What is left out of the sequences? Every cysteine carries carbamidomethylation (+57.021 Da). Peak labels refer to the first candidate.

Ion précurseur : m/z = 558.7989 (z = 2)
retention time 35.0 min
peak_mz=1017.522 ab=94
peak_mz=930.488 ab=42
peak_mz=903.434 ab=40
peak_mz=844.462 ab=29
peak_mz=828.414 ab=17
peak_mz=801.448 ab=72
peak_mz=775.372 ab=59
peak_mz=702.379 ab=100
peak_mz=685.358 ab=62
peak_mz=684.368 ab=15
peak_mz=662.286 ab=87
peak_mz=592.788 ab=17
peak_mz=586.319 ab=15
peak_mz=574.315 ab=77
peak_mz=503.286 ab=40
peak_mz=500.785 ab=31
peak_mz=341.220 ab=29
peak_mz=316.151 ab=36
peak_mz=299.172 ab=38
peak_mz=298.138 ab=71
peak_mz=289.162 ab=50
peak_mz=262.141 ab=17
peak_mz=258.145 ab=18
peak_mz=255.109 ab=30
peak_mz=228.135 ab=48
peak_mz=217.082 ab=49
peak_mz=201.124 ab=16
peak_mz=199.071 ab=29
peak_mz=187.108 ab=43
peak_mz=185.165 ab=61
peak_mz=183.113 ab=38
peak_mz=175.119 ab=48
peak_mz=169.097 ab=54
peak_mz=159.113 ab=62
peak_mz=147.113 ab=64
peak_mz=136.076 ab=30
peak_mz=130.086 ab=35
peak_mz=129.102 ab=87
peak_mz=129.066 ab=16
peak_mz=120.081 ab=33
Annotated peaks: y1+ 147.11, y4+ 503.29, y5+ 574.32, y6+ 702.38, y7+ 801.45, y8+ 930.49, y9+ 1017.52, b2+ 187.11, b3+ 316.15, y1-H2O+ 129.10, y1-NH3+ 130.09, y2-H2O+ 258.15, y6-H2O+ 684.37, y6-NH3+ 685.36, b2-H2O+ 169.10, b3-H2O+ 298.14, a2+ 159.11, int SE-H2O 199.07, int SE 217.08, int VQ 228.14, int VQA 299.17
Sequence: VSEVQANLEK
Confidence: 99%
Precursor error: +0.9 ppm; Intensity explained: 63%; Bonds covered: 7 of 9; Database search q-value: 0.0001; Protein match: WIT1/2 N-terminal helical bundle domain-containing protein (LOC101256605, A0A3Q7I6K7); Location: 735-744; Organism: Solanum lycopersicum; Neutral mass: 1115.583 Da

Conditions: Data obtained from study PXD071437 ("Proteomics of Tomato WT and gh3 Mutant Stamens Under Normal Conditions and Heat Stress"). Sample: Solanum lycopersicum. Conditions of this sample: strain: Micro-Tom; material: stamens from 10 mm floral buds. Proteolytic enzyme: trypsin. Recorded on Q Exactive.